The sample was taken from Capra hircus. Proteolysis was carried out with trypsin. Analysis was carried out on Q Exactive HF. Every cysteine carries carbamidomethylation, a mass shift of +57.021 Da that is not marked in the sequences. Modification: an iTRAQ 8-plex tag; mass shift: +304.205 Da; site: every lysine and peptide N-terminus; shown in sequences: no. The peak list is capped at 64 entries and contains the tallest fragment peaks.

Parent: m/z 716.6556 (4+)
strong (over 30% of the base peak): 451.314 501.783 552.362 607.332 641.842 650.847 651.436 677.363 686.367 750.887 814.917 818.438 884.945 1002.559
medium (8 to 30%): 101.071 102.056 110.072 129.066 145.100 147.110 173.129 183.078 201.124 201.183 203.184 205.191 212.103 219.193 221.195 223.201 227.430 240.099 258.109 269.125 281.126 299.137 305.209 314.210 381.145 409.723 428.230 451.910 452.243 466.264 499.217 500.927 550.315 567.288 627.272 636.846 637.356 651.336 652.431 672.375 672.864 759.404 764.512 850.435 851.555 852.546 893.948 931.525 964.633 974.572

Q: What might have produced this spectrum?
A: RNQDLAPNSAEQASILSLVTK, probability 99%

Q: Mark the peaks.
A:
imm(Q)	101.071
imm(E)	102.056
internal SI-CO	173.129
internal SI	201.124
internal PN	212.103
internal EQ-H2O	240.099
internal EQ	258.109
internal PNS-H2O	281.126
internal PNS	299.137
tag ion	305.209
b4^2+	409.723
y1	451.314
b5^2+	466.264
b6^2+	501.783
b7^2+	550.315
y2	552.362
b8^2+	607.332
internal PNSAEQ	627.272
b9-H2O^2+	641.842
b9^2+	650.847
y3	651.436
b10-H2O^2+	677.363
b10^2+	686.367
b11^2+	750.887
y4	764.512
b12^2+	814.917
b4	818.438
b13^2+	850.435
y5	851.555
b14-H2O^2+	884.945
b14^2+	893.948
b5	931.525
y6	964.633
a6	974.572
b6	1002.559

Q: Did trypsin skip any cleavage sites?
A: The missed-cleavage count is 1, with no cut after R1.

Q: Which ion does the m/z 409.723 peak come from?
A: The ion b4^2+ gives the peak at m/z 409.723; it corresponds to the first 4 residues (RNQD), charge 2+.